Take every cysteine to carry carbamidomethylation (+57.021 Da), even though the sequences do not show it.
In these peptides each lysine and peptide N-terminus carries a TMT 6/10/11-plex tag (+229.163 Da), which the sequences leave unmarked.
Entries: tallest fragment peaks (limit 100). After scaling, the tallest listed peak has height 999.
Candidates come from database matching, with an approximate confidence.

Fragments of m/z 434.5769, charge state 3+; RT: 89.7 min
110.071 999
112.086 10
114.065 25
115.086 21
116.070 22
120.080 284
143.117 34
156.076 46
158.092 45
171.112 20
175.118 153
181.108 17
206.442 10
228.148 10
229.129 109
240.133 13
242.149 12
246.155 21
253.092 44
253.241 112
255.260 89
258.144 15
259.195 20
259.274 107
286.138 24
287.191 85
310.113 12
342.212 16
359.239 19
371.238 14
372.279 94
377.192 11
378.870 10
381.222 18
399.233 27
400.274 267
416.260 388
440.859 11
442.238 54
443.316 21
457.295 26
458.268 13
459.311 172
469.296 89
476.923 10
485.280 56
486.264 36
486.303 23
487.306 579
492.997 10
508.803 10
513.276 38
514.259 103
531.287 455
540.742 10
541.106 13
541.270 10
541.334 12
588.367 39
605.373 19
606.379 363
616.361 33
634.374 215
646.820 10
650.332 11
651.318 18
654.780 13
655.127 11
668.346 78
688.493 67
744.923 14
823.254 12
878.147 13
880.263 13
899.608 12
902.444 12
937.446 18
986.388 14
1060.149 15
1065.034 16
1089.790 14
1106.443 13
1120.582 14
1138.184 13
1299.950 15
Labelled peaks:
imm H 110.071
imm R-NH3 112.086
imm F 120.080
internal-GI-CO 143.117
y1-NH3 158.092
internal-GI 171.112
y1 175.118
y2-NH3 229.129
internal-GIA 242.149
y2 246.155
internal-HN(deam) 253.092
a1 259.195
internal-N(deam)GI 286.138
b1 287.191
internal-HN(deam)G 310.113
y3-NH3 342.212
y3 359.239
a2 372.279
y4-NH3 399.233
b2 400.274
y4 416.260
a3 459.311
b3-H2O 469.296
b3 487.306
y5-NH3 514.259
y5 531.287
a4 606.379
b4-H2O 616.361
b4 634.374
y6-NH3 651.318
y6 668.346
y8 902.444
Likeliest peptide: GLSFHN(deam)GIAR (confident)
Modifications: deamidation on N6; Calculated mass: 1300.7091 Da; Mass error: -0.2 ppm; Share of listed intensity explained: 79%; Source protein: Tektin (MGAL_10B026084, A0A8B6GHQ1); Protein positions: 332-341

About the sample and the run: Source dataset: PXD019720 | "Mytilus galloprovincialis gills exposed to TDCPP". The biological source of the sample is Mytilus galloprovincialis. Conditions of this sample: run type: fraction series; material: gills; mixed conditions: control, solvent control (acetone) and TDCPP 10 µg/L at 7 and 28 days; extract: high pH reversed-phase peptide fraction; fraction: fraction 7. Protein digestion was performed with trypsin. Spectra from LTQ Orbitrap Elite.